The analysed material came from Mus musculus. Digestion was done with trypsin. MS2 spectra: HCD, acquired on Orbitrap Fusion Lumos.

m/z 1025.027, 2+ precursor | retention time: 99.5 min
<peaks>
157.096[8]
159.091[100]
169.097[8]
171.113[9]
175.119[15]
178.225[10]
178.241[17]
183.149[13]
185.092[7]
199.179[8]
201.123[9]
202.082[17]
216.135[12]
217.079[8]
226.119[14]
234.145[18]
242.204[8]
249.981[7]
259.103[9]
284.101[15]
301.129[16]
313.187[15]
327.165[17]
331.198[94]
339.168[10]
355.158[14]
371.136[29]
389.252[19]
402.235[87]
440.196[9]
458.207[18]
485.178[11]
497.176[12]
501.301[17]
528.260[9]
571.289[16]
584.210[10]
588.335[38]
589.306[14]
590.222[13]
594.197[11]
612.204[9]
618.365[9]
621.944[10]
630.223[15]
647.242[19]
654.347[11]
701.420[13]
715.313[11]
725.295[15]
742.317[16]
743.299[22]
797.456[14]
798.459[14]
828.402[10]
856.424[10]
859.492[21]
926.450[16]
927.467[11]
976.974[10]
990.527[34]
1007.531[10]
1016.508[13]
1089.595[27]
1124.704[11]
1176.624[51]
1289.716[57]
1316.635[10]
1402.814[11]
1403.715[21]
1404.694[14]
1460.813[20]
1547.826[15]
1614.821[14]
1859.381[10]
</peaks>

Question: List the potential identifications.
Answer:
1) DSWNSGIISVMSALSVAPSK	confident

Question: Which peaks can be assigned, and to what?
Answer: 157.096 -> internal PS-CO, 159.091 -> imm W, 169.097 -> internal AP, 171.113 -> internal GI, 185.092 -> internal PS, 201.123 -> internal IS, 202.082 -> internal NS, 216.135 -> y2-H2O, 234.145 -> y2, 259.103 -> internal NSG, 301.129 -> internal WN, 313.187 -> y3-H2O, 331.198 -> y3, 371.136 -> b3-H2O, 402.235 -> y4, 485.178 -> b4-H2O, 501.301 -> y5, 588.335 -> y6, 590.222 -> b5, 630.223 -> b6-NH3, 647.242 -> b6, 701.420 -> y7, 742.317 -> b7-H2O, 743.299 -> b7-NH3, 859.492 -> y9, 990.527 -> y10, 1016.508 -> precursor-NH3²⁺, 1089.595 -> y11, 1176.624 -> y12, 1289.716 -> y13, 1402.814 -> y14

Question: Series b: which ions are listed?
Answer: b5 and b6.

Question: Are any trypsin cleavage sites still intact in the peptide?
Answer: Count: 0.

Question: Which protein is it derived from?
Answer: MICOS complex subunit MIC13 (Micos13, Q8R404), residues 83 to 102.